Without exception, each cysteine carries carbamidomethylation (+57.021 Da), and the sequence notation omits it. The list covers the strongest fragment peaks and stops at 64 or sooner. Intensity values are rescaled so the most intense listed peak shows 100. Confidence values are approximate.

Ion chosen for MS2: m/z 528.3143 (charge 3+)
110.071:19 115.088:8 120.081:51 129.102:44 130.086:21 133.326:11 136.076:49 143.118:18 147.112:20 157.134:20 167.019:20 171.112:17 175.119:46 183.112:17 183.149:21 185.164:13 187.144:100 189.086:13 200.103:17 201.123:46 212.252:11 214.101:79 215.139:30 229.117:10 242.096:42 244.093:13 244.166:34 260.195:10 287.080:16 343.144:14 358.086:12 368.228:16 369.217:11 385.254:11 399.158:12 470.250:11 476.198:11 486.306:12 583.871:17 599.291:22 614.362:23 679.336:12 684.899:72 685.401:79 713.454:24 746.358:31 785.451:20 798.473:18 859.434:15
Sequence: TLSDRIVLAQTPIR
Confidence: 0.99
Modified residues: none
Chemical formula: C69H123N21O21
Error: +0.5 ppm
Cleavages seen: 8 of 13
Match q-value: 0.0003
Fragment matches:
187.144 a2
685.401 y6
684.899 y12++
175.119 y1
215.139 b2
614.362 y5
785.451 b7
798.473 y7
583.871 y10++
368.228 y3-NH3
486.306 y4
385.254 y3

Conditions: The proteins underwent trypsin digestion. Spectra from Q Exactive, fragmentation method HCD.